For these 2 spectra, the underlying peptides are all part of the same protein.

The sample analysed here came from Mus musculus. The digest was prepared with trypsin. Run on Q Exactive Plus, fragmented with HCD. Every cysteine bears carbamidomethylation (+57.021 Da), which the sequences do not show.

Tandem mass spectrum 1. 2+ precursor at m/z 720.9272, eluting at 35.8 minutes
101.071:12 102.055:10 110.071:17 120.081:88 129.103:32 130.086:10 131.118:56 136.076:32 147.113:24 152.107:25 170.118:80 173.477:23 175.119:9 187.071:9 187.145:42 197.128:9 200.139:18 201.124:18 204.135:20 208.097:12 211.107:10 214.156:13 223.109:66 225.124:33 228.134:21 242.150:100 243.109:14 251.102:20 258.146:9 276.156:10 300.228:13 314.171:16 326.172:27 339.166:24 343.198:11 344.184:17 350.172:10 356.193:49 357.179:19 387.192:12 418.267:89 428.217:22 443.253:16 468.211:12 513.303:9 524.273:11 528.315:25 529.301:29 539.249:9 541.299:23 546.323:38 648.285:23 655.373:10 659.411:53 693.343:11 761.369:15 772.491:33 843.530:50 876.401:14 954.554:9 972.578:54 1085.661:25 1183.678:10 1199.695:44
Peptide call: IQNLEALLQK[hydroxyisobutyryl]GK (prob. 90%)
Fragment matches: 101.071 Q immonium, 102.055 E immonium, 129.103 y1-H2O, 130.086 y1-NH3, 147.113 y1, 200.139 internal-NL-CO, 204.135 y2, 214.156 a2, 225.124 b2-NH3, 228.134 internal-NL, 242.150 b2, 243.109 internal-QN, 314.171 internal-LEA, 339.166 b3-NH3, 343.198 internal-QK[hydroxyisobutyryl], 356.193 b3, 357.179 internal-NLE, 418.267 y3, 428.217 internal-NLEA, 513.303 internal-LQK[hydroxyisobutyryl]G, 528.315 y4-H2O, 529.301 y4-NH3, 546.323 y4, 655.373 y11-H2O^2, 659.411 y5, 772.491 y6, 843.530 y7, 954.554 y8-H2O, 972.578 y8, 1085.661 y9, 1199.695 y10

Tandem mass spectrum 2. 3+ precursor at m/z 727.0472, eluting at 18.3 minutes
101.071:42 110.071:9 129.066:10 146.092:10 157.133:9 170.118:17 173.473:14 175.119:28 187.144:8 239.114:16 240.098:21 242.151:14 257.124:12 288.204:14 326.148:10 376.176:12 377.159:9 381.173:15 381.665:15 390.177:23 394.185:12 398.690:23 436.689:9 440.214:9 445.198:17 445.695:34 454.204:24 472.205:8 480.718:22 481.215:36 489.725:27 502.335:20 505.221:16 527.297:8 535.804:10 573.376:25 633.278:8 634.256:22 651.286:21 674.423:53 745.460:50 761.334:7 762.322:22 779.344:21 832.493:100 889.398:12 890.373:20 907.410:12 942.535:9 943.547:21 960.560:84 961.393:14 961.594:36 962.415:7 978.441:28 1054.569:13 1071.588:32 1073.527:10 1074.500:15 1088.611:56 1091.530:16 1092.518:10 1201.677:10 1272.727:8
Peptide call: QQHQEQQALQQSATAK[hydroxyisobutyryl]LR (prob. 90%)
Fragment matches: 101.071 a1, 110.071 H immonium, 175.119 y1, 239.114 b2-H2O, 240.098 b2-NH3, 242.151 internal-LQ, 257.124 b2, 288.204 y2, 326.148 b5^2, 376.176 b3-H2O, 377.159 b3-NH3, 381.173 b6-H2O^2, 381.665 b6-NH3^2, 390.177 b6^2, 394.185 b3, 445.198 b7-H2O^2, 445.695 b7-NH3^2, 454.204 b7^2, 480.718 b8-H2O^2, 481.215 b8-NH3^2, 489.725 b8^2, 502.335 y3, 505.221 b4-NH3, 535.804 y9-H2O^2, 573.376 y4, 633.278 b5-H2O, 634.256 b5-NH3, 651.286 b5, 674.423 y5, 745.460 y6, 761.334 b6-H2O, 762.322 b6-NH3, 779.344 b6, 832.493 y7, 889.398 b7-H2O, 890.373 b7-NH3, 907.410 b7, 942.535 y8-H2O, 960.560 y8, 978.441 b8, 1071.588 y9-NH3, 1073.527 b9-H2O, 1074.500 b9-NH3, 1088.611 y9, 1091.530 b9, 1272.727 y11

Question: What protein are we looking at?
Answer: Early endosome antigen 1 (Eea1, Q8BL66).

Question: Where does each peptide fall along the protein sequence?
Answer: QQHQEQQALQQSATAKLR (488-505), IQNLEALLQKGK (525-536).

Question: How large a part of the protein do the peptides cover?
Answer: 2% coverage, from 30 of 1411 residues.